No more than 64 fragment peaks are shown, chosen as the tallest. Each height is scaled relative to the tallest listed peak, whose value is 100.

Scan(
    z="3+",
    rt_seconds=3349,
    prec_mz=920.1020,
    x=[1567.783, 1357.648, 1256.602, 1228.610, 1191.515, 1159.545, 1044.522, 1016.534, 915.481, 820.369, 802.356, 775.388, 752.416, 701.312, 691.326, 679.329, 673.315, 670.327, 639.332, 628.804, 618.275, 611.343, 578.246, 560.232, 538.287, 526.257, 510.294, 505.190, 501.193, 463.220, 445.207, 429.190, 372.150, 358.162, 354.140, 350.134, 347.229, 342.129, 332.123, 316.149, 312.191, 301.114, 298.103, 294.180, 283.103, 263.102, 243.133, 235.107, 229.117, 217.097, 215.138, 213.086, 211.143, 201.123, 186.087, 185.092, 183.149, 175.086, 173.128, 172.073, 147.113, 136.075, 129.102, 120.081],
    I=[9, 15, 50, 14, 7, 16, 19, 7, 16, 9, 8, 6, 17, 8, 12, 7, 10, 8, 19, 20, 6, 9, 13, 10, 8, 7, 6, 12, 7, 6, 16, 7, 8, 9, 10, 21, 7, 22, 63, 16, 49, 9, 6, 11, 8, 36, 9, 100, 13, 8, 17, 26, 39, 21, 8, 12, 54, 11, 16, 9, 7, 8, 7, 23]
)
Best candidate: DFSLDLEADGQPLTPDEYLEYSLK
How sure: 99%
Modified residues: none
Theoretical neutral mass: 2757.2909 Da
Precursor mass error: -2.4 ppm
Intensity explained: 89%
Protein's organism: Homo sapiens
Residues the ladder does not order: D1-F2, A8-Q11, P12-L13, S22-L23
Labelled peaks: y1+ 147.113, y3+ 347.229, y4+ 510.294, y5+ 639.332, y6+ 752.416, y7+ 915.481, y8+ 1044.522, y9+ 1159.545, y10+ 1256.602, y10++ 628.804, y11+ 1357.648, y11++ 679.329, y13+ 1567.783, b2+ 263.102, b3+ 350.134, b4+ 463.220, b5+ 578.246, b6+ 691.326, b7+ 820.369, b11+ 1191.515, y1-H2O+ 129.102, y11-H2O++ 670.327, y13-H2O++ 775.388, b3-H2O+ 332.123, b4-H2O+ 445.207, b5-H2O+ 560.232, b6-H2O+ 673.315, b7-H2O+ 802.356, a2+ 235.107, int. SL-CO 173.128, int. PL-CO 183.149, int. PD-CO 185.092, int. GQ 186.087, int. SL 201.123, int. PL 211.143, int. PD 213.086, int. LT 215.138, int. LD 229.117, int. LE 243.133, int. PLT-H2O 294.180, int. DGQ 301.114, int. PLT 312.191, int. SLD 316.149, int. PDE 342.129, int. DLE 358.162, int. ADGQ 372.150, int. PDEY 505.190, int. PDEYL 618.275, imm F 120.081, imm Y 136.075

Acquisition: The material is from Homo sapiens. The peptides result from digestion with trypsin. Fragmentation mode: HCD.